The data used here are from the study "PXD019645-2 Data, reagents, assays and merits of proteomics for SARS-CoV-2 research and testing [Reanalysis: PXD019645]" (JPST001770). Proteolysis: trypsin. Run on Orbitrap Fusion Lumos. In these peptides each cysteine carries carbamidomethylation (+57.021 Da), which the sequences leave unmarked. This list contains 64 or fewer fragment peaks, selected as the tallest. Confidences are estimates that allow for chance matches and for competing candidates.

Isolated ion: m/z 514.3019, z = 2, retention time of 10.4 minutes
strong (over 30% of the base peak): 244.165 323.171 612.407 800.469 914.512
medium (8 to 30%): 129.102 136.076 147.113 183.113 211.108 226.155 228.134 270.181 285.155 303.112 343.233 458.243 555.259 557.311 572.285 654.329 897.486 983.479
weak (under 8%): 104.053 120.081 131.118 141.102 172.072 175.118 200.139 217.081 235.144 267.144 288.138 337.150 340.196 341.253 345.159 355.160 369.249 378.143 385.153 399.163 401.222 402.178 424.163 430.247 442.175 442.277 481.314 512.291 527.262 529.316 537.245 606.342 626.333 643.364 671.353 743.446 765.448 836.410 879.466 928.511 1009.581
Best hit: INGMVGLVPK, near certain
Modified residues: none
Error: -0.3 ppm
Intensity explained: 61%
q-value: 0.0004
Observed mass: 1026.589 Da
Order taken from the database: V5-G6
Annotation: 244.17 is y_2; 800.47 is y_8; 914.51 is y_9; 612.41 is y_6; 285.16 is b_3; 228.13 is b_2; 555.26 is b_6-NH3; 343.23 is y_3; 211.11 is b_2-NH3; 226.16 is y_2-H2O; 897.49 is y_9-NH3; 270.18 is int(VGL); 147.11 is y_1; 303.11 is int(NGM); 572.29 is b_6; 129.10 is y_1-H2O; 743.45 is y_7; 200.14 is a_2; 104.05 is Imm-M; 172.07 is int(NG); 369.25 is int(VGLV); 402.18 is int(NGMV); 345.16 is int(GMVG); 267.14 is b_3-H2O; 401.22 is int(MVGL); 288.14 is int(GMV)